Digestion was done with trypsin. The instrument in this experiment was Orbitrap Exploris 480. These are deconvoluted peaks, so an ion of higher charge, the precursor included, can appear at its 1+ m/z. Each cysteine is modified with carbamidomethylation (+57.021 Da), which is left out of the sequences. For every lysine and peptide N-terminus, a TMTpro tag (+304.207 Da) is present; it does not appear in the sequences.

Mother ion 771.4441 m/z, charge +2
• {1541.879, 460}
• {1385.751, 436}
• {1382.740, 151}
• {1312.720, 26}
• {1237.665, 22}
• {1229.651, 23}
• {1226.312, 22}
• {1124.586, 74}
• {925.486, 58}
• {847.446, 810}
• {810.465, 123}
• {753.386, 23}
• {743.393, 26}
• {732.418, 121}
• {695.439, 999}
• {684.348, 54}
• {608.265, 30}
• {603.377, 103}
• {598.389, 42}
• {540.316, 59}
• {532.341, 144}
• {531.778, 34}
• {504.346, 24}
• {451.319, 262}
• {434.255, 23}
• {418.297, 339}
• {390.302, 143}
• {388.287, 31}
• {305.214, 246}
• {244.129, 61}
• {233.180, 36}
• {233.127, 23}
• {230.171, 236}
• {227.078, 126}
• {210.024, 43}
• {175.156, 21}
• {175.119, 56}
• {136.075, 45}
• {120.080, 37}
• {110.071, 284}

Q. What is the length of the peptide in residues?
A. The peptide is 8 residues long.

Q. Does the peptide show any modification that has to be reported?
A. No, none to report.

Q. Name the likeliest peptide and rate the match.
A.
* INAEDPFK	firm, 99%

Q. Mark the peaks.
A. 695.439 -> y3; 847.446 -> b5; 1541.879 -> p; 418.297 -> b1; 451.319 -> y1; 305.214 -> intact tag; 532.341 -> b2; 390.302 -> a1; 810.465 -> y4; 732.418 -> b4; 603.377 -> b3; 1124.586 -> y7; 598.389 -> y2; 120.080 -> imm(F); 504.346 -> a2

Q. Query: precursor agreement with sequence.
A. With a calculated m/z of 771.4446, the error comes to -0.6 ppm.

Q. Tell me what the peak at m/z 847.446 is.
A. m/z 847.446 is due to b5, that is, the first 5 residues (INAED), charge 1+.